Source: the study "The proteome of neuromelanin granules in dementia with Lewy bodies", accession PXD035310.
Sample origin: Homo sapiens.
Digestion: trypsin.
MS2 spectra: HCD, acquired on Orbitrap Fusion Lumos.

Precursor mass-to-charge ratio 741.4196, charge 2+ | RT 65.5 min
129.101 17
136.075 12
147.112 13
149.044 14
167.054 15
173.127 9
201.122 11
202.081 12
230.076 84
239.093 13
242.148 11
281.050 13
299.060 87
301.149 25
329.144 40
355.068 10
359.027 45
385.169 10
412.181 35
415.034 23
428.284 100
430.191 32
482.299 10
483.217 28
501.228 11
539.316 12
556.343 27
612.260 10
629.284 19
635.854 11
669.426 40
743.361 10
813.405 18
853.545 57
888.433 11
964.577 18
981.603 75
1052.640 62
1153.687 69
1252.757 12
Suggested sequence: (+57.02)-GDVTAQIALQPALK - 0.70
Observed mass: 1480.825 Da
Marked peaks:
  147.11 y1 +K
  428.28 y4 +PAL
  556.34 y5 +Q
  669.43 y6 +L
  853.55 y8 +IA
  981.60 y9 +Q
  1052.64 y10 +A
  1153.69 y11 +T
  1252.76 y12 +V
  230.08 b2 +(+57.02)-GD
  329.14 b3 +V
  430.19 b4 +T
  501.23 b5 +A
  629.28 b6 +Q
  813.41 b8 +IA
  129.10 y1-18
  539.32 y5-17
  964.58 y9-17
  412.18 b4-18
  483.22 b5-18
  612.26 b6-17
  202.08 a2
  301.15 a3
  173.13 int(VT-28)
  201.12 int(VT)
  242.15 int(QI)